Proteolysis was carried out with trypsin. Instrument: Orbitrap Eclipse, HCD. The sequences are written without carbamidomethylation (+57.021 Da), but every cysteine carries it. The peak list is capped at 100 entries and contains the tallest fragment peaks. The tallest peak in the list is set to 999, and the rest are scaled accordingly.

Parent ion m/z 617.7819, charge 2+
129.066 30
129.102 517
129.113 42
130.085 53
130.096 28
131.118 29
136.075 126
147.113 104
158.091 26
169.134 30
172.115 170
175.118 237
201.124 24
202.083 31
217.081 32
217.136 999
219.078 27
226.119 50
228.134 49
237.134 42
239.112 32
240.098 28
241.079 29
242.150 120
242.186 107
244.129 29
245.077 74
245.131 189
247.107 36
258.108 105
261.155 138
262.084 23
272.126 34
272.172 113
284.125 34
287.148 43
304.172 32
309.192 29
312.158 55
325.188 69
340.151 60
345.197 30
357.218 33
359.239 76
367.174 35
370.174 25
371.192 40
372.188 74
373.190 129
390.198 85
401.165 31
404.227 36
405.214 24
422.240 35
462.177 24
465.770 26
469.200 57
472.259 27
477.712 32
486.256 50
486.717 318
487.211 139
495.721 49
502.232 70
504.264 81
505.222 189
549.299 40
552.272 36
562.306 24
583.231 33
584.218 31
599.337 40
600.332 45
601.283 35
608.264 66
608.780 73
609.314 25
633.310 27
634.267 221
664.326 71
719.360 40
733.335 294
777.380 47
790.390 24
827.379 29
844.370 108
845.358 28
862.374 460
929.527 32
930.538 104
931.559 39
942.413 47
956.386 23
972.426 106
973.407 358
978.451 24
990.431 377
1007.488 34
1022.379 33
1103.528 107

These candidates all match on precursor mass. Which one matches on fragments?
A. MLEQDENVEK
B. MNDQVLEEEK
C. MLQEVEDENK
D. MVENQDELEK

Answer: C (MLQEVEDENK). In terms of matched b and y ions, the counts are 9 for A, 3 for B, 16 for C and 4 for D.

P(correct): 99%
Peak identities:
147.113 → y1
261.155 → y2
390.198 → y3
505.222 → y4
634.267 → y5
733.335 → y6
367.174 → y6++
862.374 → y7
990.431 → y8
495.721 → y8++
1103.528 → y9
552.272 → y9++
245.131 → b2
373.190 → b3
502.232 → b4
845.358 → b7
129.102 → y1-H2O
130.085 → y1-NH3
244.129 → y2-NH3
372.188 → y3-H2O
487.211 → y4-H2O
844.370 → y7-H2O
972.426 → y8-H2O
973.407 → y8-NH3
486.717 → y8-H2O++
217.136 → a2
345.197 → a3
608.780 → parent-H2O++
217.081 → internal ED-CO
240.098 → internal QE-H2O
242.150 → internal LQ
245.077 → internal ED
258.108 → internal QE
371.192 → internal LQE